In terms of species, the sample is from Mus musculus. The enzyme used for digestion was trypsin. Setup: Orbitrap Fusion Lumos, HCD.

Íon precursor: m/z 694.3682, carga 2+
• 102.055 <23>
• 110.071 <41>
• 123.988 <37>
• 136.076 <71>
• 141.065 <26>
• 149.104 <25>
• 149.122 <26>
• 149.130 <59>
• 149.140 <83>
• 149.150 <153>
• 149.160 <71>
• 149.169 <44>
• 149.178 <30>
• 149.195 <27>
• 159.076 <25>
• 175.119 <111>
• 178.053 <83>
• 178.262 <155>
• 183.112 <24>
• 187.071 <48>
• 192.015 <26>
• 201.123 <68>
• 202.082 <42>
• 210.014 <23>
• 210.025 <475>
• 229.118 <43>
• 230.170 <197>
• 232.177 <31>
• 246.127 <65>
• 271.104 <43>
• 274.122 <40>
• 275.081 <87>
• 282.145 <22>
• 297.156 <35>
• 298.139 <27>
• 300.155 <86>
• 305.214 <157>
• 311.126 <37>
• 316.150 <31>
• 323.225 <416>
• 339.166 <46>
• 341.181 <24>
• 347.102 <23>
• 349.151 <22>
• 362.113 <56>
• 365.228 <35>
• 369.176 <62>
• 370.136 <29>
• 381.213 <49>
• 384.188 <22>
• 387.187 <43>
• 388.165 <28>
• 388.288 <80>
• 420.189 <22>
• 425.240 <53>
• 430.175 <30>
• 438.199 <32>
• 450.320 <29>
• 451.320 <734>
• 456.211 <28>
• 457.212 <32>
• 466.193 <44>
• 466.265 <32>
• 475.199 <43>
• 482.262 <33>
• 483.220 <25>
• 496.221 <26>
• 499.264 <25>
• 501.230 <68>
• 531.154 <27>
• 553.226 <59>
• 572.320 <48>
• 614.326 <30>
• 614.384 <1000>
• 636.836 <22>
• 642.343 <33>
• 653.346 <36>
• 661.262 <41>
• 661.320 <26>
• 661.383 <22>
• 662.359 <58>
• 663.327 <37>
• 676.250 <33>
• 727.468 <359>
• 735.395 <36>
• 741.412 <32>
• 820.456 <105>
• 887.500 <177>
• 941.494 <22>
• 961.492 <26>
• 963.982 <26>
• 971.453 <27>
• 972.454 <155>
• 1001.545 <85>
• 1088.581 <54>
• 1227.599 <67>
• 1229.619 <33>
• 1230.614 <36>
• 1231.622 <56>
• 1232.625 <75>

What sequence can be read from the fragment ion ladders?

Charge 2+ and m/z 694.3682 put the neutral mass of the precursor at 1386.722 Da.

y ladder from the C-terminus, baseline water + proton = 19.018:
y1 451.320: +432.302 = K(+304.21)
y2 614.384: +163.064 = Y
y3 727.468: +113.084 = L/I
y4 887.500: +160.032 = C(+57.02)
y5 1001.545: +114.045 = N
y6 1088.581: +87.036 = S
From the final y ion to the full peptide (MH+): 299.15 = a gap that fits L/I + W (order open)

b ions: N-terminus first, starting mass one proton (1.007):
b? 187.071: +186.064 = a gap that fits W, or A + D, or E + G (order open)
b? 300.155: +113.084 = L/I
b? 387.187: +87.032 = S
b? 501.230: +114.043 = N
b? 661.262: +160.032 = C(+57.02)
Spacing between the final b ion and MH+ minus water: 708.46 = a gap, not read here

Combined: [186.064 Da]LSNC(cam)LYK(tmtpro). These steps give only the mass of each gap. Mass does not tell L from I, so L stands for either.

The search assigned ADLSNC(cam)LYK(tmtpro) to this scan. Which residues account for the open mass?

Gap 186.064 -> AD (186.064)
Calculated mass 1386.714 Da; observed 1386.722 Da.

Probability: 0.99
Matched peaks:
136.08,immonium Y
159.08,a2
187.07,b2
282.15,b3-H2O
298.14,DLS-H2O internal
300.16,b3
305.21,intact tag
316.15,DLS internal
362.11,SNC(cam) internal
369.18,b4-H2O
387.19,b4
388.17,NC(cam)L internal
451.32,y1
475.20,LSNC(cam) internal
483.22,b5-H2O
501.23,b5
614.38,y2
661.26,b6
727.47,y3
887.50,y4
1001.55,y5
1088.58,y6